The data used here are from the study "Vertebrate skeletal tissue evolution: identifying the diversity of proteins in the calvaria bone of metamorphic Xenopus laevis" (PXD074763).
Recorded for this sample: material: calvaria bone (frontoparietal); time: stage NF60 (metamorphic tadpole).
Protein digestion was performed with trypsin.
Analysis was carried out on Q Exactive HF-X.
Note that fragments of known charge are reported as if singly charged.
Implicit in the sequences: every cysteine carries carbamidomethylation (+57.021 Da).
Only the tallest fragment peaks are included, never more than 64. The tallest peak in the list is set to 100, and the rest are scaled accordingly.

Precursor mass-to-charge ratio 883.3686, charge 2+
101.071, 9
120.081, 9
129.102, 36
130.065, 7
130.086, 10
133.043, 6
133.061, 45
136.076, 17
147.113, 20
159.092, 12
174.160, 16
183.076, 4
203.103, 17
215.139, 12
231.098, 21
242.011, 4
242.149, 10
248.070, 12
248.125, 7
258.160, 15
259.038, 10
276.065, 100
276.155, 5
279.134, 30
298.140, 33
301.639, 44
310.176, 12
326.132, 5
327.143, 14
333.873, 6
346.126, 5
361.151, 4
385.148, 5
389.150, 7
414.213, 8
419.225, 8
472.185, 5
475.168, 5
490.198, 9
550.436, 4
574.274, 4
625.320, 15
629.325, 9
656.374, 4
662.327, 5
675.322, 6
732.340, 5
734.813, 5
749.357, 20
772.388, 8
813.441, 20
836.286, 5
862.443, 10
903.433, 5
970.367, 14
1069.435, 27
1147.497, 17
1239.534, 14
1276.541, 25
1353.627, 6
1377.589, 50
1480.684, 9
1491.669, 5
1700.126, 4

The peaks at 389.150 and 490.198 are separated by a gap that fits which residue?
gap=101.048; residue=threonine (T); residue mass=101.048

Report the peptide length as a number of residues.
14 residues.

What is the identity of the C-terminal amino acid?
Lysine (K)

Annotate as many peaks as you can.
b2: 276.07
y11: 1377.59
y1-H2O: 129.10
y10: 1276.54
y1: 147.11
immonium Y: 136.08
y9: 1147.50
y5: 625.32
y2: 310.18
a2: 248.07
y1-NH3: 130.09
b4: 490.20
immonium F: 120.08
y6: 772.39
b3: 389.15
immonium C(cam): 133.04
y7: 903.43
int TEDE: 475.17
b4-H2O: 472.19
int TED: 346.13
a3: 361.15

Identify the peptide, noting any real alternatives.
DCITEDEMFSDIYK
Certainty: 0.99